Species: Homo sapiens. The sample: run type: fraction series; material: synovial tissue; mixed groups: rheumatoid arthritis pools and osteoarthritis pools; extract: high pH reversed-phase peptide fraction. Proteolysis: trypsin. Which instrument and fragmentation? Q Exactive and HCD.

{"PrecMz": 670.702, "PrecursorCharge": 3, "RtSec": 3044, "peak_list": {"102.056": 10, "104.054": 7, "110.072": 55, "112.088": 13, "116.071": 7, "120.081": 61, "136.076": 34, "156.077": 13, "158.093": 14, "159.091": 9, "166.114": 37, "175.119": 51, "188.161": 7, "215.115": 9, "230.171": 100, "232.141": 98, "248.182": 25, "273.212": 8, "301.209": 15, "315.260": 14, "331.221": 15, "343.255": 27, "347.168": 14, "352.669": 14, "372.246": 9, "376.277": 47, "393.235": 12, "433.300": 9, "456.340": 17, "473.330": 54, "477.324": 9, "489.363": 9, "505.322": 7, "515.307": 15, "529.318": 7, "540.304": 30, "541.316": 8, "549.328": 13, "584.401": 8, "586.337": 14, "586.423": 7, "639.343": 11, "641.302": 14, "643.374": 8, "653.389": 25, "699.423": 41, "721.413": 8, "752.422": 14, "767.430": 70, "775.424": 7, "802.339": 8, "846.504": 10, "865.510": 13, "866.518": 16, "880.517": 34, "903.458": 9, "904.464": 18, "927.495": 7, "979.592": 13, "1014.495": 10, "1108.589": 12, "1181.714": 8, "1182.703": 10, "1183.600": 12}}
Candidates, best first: {"[TMT6plex]-YFLNLVLVDEEDRR": "99%"}
Molecular formula: C88[13C]4H145N22[15N]O27
Intensity explained: 43%
Bonds covered: 9 of 13
Residues the ladder does not order: L7-D9, E10-D12
Peak identities: 102.056 imm. E; 112.088 imm. R-NH3; 120.081 imm. F; 136.076 imm. Y; 158.093 y1-NH3+; 166.114 y2++; 175.119 y1+; 215.115 y3-NH3++; 230.171 cleaved tag; 331.221 y2+; 352.669 y5++; 393.235 b1+; 540.304 b2+; 653.389 b3+; 767.430 b4+; 802.339 y6-NH3+; 880.517 b5+; 979.592 b6+; 1014.495 y8-NH3+